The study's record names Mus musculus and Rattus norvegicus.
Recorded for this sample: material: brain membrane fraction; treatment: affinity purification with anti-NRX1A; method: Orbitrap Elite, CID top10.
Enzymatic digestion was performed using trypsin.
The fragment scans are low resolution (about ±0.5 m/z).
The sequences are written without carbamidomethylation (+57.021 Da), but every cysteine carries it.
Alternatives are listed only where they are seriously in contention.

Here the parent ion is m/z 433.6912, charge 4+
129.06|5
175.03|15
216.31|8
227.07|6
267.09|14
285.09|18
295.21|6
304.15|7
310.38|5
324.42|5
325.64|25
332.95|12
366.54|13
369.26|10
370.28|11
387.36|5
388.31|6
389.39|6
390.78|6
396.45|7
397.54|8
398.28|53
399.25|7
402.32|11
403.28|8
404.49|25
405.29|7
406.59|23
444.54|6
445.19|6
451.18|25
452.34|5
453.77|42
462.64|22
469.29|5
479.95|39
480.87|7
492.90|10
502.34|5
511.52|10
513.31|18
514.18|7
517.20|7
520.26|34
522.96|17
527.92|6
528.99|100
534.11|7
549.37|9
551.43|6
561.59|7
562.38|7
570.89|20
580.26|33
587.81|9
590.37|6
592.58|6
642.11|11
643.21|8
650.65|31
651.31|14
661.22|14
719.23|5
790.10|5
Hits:
#1 FFHCTDESKEFER [99%]
Elemental formula: C76H106N20O25S
Cleavages seen: 11 of 12
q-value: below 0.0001
Precursor neutral mass: 1730.736 Da
Order not shown by the fragments: S8-K9
Peak assignments: y1 = 175.03, y2 = 304.15, y3 = 451.18, y4 = 580.26, y6²⁺ = 398.28, y7²⁺ = 462.64, y8²⁺ = 520.26, y9²⁺ = 570.89, y10²⁺ = 650.65, y11²⁺ = 719.23, y11³⁺ = 479.95, y12³⁺ = 528.99, b2 = 295.21, b6²⁺ = 404.49, b7²⁺ = 469.29, y7-H2O²⁺ = 453.77, a2 = 267.09, y3+i = 452.34